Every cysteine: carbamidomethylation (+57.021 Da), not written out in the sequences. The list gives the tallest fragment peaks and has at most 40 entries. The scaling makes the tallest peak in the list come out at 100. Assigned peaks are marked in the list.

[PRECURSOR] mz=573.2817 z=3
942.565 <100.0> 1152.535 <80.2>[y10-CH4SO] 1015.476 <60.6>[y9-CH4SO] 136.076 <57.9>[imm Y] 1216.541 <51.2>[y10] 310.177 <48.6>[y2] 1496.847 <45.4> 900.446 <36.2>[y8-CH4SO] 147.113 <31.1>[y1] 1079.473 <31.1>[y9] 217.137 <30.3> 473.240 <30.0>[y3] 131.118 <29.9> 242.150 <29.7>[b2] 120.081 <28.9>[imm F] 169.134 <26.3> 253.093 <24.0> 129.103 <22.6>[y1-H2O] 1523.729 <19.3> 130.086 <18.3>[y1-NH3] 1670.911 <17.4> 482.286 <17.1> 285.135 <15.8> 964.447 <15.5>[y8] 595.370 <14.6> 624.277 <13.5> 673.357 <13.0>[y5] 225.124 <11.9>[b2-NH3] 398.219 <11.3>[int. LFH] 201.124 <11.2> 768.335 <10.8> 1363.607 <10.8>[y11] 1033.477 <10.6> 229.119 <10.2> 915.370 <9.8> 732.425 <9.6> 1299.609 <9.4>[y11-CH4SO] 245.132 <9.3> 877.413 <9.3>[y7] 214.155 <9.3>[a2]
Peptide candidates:
1. IQLFHDSGM(ox)VTYYK [99%]
Modified residues: oxidation on M9
Molecular formula: C79H116N18O23S
Calculated mass: 1716.8181 Da
Precursor mass error: +3.0 ppm
Share of listed intensity explained: 59%
Backbone bonds with an ion: 10 of 13
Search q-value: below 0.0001
Measured neutral mass: 1716.823 Da
Stretches of unproven order: I1-Q2, G8-M9, V10-T11
Apparently also in the isolation window: IMVEFSSPNTNKPLHLGHLR, charge 4, m/z 573.31; its peaks: 245.132 = b2 | 482.286 = y4 | 595.370 = y5 | 732.425 = y6 | 942.565 = y8 | 1496.847 = y13 | 1670.911 = y15

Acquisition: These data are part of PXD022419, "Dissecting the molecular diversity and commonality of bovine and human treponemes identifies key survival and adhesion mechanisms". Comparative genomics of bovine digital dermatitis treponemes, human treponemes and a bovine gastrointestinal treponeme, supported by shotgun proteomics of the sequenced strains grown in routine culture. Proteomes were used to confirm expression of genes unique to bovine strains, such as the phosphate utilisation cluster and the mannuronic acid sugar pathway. The sample: organism: Treponema phagedenis; material: cell pellet. Enzyme used for proteolysis: trypsin. The experiment used Q Exactive as its mass spectrometer.